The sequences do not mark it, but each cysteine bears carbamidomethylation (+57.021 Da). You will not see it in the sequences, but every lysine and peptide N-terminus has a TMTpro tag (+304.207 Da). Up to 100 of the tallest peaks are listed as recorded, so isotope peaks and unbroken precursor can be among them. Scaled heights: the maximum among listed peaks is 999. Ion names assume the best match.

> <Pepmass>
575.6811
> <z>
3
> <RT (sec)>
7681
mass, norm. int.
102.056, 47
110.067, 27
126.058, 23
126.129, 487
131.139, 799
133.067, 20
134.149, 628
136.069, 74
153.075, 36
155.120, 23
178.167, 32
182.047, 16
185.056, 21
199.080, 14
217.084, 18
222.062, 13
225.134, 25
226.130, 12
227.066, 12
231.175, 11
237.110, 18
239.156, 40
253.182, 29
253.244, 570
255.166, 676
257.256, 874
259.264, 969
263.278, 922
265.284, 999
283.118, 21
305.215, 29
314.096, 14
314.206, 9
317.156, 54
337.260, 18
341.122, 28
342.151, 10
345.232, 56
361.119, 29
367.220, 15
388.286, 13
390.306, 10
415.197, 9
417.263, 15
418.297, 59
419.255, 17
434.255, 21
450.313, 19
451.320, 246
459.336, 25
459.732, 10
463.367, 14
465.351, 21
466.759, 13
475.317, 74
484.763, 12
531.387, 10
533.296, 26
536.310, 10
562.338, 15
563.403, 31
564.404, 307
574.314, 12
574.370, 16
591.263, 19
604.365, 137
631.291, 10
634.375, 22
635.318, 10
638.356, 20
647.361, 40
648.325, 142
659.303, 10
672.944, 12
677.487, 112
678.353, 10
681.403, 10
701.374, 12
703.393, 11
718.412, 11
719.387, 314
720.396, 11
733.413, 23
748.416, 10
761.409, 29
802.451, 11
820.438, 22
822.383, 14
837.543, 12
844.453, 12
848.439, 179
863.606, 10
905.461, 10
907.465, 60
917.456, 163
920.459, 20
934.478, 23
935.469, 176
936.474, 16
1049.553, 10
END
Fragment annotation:
imm. E: 102.056
tag reporter: 126.129
tag reporter: 131.139
tag reporter: 134.149
tag ion: 305.215
internal-SLL: 314.206
a1: 390.306
b1: 418.297
y1: 451.320
b2: 475.317
y2: 564.404
b3: 604.365
y3: 677.487
b4-H2O: 701.374
b4: 719.387
b4 isotope: 720.396
a5: 820.438
b5: 848.439
a6: 907.465
b6-H2O: 917.456
b6: 935.469
b6 isotope: 936.474
Call: LGEDESLLLK
ID confidence: 99%
PTMs: only the fixed ones
Formula: C65[13C]14H135N13[15N]4O24
Theoretical neutral mass: 1724.0217 Da
Mass error: -0.1 ppm
Intensity explained: 37%
Bond coverage: 9 of 9
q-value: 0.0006
Residues the ladder does not order: none

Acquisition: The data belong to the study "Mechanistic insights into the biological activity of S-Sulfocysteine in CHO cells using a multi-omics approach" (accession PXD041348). Source organism: Cricetulus griseus. Sample conditions: run type: fraction series; strain: CHO-K1 GS; material: cells; extract: tryptic peptides, high pH reversed-phase fraction; fraction: fraction 2. Proteins were proteolysed with trypsin. The peptides were measured on timsTOF Pro.